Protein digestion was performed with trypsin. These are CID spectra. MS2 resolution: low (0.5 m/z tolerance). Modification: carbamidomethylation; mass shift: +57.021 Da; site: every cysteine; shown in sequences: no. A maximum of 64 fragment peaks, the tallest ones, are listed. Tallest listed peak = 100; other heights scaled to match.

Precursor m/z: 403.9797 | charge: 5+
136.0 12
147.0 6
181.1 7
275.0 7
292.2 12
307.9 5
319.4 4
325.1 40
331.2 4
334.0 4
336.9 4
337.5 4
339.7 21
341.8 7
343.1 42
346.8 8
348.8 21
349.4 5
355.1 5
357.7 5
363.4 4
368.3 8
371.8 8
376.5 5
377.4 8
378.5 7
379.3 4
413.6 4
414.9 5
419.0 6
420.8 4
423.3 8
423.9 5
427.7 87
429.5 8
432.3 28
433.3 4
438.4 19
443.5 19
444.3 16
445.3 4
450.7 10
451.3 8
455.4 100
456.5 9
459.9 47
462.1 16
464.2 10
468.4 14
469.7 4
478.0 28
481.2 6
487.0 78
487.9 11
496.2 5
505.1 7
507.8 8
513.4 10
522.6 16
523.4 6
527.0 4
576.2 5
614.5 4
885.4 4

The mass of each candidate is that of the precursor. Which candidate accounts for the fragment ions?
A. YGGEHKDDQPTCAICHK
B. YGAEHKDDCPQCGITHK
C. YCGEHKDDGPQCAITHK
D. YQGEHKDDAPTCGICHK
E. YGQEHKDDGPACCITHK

Answer: D, YQGEHKDDAPTCGICHK.

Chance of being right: 99%
Peak labels: 147.0 is y(1), 438.4 is y(7)++, 292.2 is b(2), 468.4 is b(12)+++, 325.1 is y(8)+++ or b(8)+++, 487.0 is y(8)++ or b(8)++, 522.6 is b(9)++ or y(9)++, 136.0 is imm(Y)